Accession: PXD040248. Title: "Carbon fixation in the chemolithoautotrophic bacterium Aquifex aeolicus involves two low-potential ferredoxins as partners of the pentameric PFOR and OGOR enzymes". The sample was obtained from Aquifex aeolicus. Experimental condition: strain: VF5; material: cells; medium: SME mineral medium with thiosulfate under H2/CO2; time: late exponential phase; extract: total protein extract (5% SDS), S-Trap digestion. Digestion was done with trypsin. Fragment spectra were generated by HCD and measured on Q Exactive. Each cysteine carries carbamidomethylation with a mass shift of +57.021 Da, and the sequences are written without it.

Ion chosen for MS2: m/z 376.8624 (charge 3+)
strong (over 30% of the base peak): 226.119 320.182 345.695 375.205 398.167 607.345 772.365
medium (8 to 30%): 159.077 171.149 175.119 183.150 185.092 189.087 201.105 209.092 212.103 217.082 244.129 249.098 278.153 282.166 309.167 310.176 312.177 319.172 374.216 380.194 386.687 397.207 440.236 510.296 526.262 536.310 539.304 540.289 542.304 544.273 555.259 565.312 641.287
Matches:
1. IDKPNADPMK, probability 90%
PTMs: none; Calculated mass: 1127.5645 Da; Matched intensity: 25%; Neutral mass: 1127.565 Da; Residues whose order the peaks leave open: I1-K3, P4-D7, M9-K10
Labelled peaks: 278.153: y2, 375.205: y3, 386.687: y7++, 398.167: int. PNAD, 772.365: y7